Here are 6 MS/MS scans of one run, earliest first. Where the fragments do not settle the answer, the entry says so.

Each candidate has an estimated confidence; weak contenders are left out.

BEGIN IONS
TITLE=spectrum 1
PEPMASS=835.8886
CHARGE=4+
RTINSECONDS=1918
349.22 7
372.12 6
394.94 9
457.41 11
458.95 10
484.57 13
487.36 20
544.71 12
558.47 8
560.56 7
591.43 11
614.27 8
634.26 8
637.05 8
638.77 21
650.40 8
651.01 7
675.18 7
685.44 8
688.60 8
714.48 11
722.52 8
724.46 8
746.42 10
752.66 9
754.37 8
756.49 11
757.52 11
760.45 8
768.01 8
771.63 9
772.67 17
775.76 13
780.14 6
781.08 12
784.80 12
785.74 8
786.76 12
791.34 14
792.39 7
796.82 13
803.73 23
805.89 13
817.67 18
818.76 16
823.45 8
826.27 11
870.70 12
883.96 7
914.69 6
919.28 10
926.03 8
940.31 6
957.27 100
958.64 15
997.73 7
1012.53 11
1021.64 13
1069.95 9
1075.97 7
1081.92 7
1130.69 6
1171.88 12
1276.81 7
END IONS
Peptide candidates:
1) VSQGSKDPAEGDGAQPEETPRDGDKPEETQGK via the M+1 peak	low
Interpreted peaks: 372.12 -> b4, 394.94 -> y7++, 650.40 -> b14++, 714.48 -> b15++, 957.27 -> y17++, 1075.97 -> y20-H2O++, 1276.81 -> b25++

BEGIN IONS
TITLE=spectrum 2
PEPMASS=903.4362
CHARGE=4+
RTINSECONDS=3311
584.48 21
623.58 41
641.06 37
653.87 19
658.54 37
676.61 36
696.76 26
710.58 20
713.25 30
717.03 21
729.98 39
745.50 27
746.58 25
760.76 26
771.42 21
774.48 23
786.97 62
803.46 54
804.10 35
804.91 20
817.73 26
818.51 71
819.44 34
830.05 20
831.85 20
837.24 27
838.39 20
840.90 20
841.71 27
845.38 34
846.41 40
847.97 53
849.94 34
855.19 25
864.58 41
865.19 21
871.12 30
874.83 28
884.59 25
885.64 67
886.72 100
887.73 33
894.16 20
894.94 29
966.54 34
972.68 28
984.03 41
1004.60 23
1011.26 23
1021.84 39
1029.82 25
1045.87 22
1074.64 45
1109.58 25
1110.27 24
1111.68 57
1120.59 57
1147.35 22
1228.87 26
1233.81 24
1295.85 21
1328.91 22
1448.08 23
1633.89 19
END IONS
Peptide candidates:
1) NHAMKPINDNKEPLNSDVQYTEVQVSSAESHK via the M+1 peak	very low
2) N(+0.98)HAMKPINDNKEPLNSDVQYTEVQVSSAESHK	very low
Interpreted peaks (top candidate): 658.54 -> y6, 696.76 -> b12++, 745.50 -> y7 or b13++, 774.48 -> b7-H2O, 804.10 -> b21+++, 846.41 -> y15++, 894.94 -> y16-H2O++, 972.68 -> y9, 1109.58 -> y20++ or b30+++, 1120.59 -> y30+++

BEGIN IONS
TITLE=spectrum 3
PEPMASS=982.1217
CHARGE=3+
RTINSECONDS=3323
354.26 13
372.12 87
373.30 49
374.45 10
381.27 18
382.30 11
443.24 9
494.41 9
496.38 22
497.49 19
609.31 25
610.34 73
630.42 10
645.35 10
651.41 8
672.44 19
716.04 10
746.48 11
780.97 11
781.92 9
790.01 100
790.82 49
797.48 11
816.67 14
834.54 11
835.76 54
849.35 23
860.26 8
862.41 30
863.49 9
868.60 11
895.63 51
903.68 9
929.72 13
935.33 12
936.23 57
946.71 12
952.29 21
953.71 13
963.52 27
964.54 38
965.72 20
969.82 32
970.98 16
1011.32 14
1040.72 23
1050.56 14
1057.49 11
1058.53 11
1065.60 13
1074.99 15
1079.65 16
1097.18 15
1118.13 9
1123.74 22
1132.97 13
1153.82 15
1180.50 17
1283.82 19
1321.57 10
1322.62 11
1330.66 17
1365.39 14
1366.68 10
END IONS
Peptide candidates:
1) SGASGPEN(+0.98)FQVGSM(+15.99)PPAQQQITSGQMHR	low
2) SGASGPENFQVGSM(+15.99)PPAQQQITSGQMHR via the M+1 peak	very low
3) SGASGPENFQ(+0.98)VGSM(+15.99)PPAQQQITSGQMHR	very low
Interpreted peaks (top candidate): 443.24 -> y3, 610.34 -> y5-H2O or b13++, 780.97 -> b16++ or y14-H2O++, 790.01 -> y14++, 816.67 -> b17++ or y7, 862.41 -> y23+++, 935.33 -> y17++ or b19-H2O++, 1057.49 -> y9, 1058.53 -> b11-NH3, 1180.50 -> y21++, 1321.57 -> y24++, 1365.39 -> y25++, 1366.68 -> b14 or y12-H2O

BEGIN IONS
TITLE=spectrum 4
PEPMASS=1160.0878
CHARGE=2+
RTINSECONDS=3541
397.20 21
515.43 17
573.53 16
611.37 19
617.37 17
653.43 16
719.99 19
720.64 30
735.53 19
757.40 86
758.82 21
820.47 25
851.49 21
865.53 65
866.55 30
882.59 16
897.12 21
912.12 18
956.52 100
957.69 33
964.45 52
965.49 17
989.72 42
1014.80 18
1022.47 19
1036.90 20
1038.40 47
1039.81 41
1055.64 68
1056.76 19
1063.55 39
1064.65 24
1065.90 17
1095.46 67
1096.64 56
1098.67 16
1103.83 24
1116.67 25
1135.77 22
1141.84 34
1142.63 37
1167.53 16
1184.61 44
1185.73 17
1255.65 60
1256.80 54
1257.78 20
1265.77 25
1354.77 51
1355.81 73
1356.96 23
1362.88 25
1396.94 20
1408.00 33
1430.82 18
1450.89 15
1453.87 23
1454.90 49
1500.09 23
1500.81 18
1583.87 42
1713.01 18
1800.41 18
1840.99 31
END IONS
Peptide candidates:
1) IEVHQEEVVAEVHVSTVEER via the M+1 peak	high
Share of listed intensity explained: 38%
Cleavages seen: 6 of 19
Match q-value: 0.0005
Protein match: A-kinase anchor protein 12 (AKAP12, Q02952)
Taxon: Homo sapiens
Order not shown by the fragments: I1-E7, H13-R20
Interpreted peaks: 865.53 -> b7, 866.55 -> b7 iso1, 956.52 -> y8, 957.69 -> y8 iso1, 964.45 -> b8, 965.49 -> b8 iso1, 1055.64 -> y9, 1056.76 -> y9 iso1, 1063.55 -> b9, 1064.65 -> b9 iso1, 1116.67 -> b10-H2O, 1167.53 -> y10-NH3, 1184.61 -> y10, 1185.73 -> y10 iso1, 1255.65 -> y11, 1256.80 -> y11 iso1, 1354.77 -> y12, 1362.88 -> b12, 1453.87 -> y13

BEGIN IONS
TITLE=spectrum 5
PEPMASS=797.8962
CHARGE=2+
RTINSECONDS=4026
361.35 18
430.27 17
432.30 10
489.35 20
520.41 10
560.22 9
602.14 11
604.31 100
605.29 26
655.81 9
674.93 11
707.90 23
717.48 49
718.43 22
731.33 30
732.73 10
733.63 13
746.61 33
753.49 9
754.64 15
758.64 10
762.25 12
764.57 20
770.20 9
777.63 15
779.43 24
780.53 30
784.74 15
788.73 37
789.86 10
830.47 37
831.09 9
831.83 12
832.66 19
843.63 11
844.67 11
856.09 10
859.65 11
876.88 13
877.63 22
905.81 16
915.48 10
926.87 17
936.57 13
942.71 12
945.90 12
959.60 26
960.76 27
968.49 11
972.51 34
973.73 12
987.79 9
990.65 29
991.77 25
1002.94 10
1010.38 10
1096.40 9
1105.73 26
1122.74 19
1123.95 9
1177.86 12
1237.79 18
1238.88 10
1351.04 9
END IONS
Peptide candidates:
1) KKTGYGELNGN(+0.98)AGER	high
2) KKTGYGELN(+0.98)GNAGER	very low
Mass error: +2.0 ppm
Share of listed intensity explained: 28%
Cleavages seen: 7 of 14
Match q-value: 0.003
Protein match: FMR1-interacting protein NUFIP2 (NUFIP2, Q7Z417)
Taxon: Homo sapiens
Order not shown by the fragments: K1-T3, G4-G6, G10-N11, G13-R15
Interpreted peaks (top candidate): 361.35 -> y3, 432.30 -> y4, 604.31 -> y6, 605.29 -> y6 iso1, 746.61 -> b7-H2O, 764.57 -> b7, 788.73 -> p-H2O++, 859.65 -> b8-H2O, 877.63 -> b8, 960.76 -> y9, 1237.79 -> y12, 1238.88 -> y12 iso1

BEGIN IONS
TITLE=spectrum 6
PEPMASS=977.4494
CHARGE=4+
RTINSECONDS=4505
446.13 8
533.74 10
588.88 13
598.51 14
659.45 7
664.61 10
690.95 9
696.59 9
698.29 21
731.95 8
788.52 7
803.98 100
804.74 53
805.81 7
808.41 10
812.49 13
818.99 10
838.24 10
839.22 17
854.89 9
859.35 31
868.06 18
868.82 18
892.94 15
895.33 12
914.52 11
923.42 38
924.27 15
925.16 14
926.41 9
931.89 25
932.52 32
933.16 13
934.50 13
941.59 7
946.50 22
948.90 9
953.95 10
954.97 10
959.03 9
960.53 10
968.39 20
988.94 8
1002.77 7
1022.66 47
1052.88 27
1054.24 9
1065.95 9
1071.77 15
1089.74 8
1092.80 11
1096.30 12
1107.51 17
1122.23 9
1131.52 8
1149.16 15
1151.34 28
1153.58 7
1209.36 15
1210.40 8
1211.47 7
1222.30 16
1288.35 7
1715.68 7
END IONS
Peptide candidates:
1) YDEEGGGEEDQDYDLSQLQ(+0.98)QPDTVEPDAIKPVGIR	low
2) YDEEGGGEEDQDYDLSQLQQ(+0.98)PDTVEPDAIKPVGIR	very low
3) YDEEGGGEEDQDYDLSQ(+0.98)LQQPDTVEPDAIKPVGIR	very low
Interpreted peaks (top candidate): 803.98 -> y15++, 868.06 -> y16++, 923.42 -> y17-H2O++, 932.52 -> y17++, 968.39 -> y9, 988.94 -> y18++, 1022.66 -> b18++, 1052.88 -> y19++, 1151.34 -> b20++, 1153.58 -> y21++, 1209.36 -> b11, 1210.40 -> b11 iso1, 1715.68 -> b15

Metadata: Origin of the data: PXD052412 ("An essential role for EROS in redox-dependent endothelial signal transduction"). Sample origin: Homo sapiens. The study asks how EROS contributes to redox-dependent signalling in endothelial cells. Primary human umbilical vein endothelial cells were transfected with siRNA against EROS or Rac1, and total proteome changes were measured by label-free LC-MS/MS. Conditions of this sample: strain: HUVEC; material: cells. Protein cleavage by trypsin. Acquisition: CID on LTQ Orbitrap Elite. Low-resolution MS/MS; allow 0.5 m/z on fragment masses.